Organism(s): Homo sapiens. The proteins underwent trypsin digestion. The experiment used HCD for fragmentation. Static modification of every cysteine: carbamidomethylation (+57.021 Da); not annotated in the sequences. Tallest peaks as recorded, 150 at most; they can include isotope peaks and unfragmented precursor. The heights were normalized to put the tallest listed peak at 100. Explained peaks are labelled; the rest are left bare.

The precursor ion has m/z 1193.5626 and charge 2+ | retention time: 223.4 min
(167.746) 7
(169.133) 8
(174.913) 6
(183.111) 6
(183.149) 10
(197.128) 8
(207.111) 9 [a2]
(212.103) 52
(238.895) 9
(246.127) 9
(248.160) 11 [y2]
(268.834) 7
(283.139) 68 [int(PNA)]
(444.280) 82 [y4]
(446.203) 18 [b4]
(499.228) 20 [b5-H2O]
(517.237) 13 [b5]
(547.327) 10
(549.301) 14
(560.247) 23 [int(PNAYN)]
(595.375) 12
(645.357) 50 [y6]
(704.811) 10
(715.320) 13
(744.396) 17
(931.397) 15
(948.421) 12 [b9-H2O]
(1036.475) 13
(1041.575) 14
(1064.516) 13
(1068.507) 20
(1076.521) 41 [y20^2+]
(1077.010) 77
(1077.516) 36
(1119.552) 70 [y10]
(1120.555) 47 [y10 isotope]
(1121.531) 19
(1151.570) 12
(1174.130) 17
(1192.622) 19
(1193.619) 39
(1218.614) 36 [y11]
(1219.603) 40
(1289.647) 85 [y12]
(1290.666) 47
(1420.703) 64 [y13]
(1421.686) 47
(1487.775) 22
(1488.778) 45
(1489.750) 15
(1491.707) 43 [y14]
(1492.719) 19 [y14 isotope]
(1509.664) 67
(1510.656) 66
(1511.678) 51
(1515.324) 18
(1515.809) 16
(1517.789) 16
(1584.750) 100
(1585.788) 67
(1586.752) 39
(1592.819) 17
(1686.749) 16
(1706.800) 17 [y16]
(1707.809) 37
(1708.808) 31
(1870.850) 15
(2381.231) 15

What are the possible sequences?
SFPNAYNTAMAVCNSISNPVTK 99%

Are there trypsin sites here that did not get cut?
No missed sites.

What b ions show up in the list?
b4 and b5.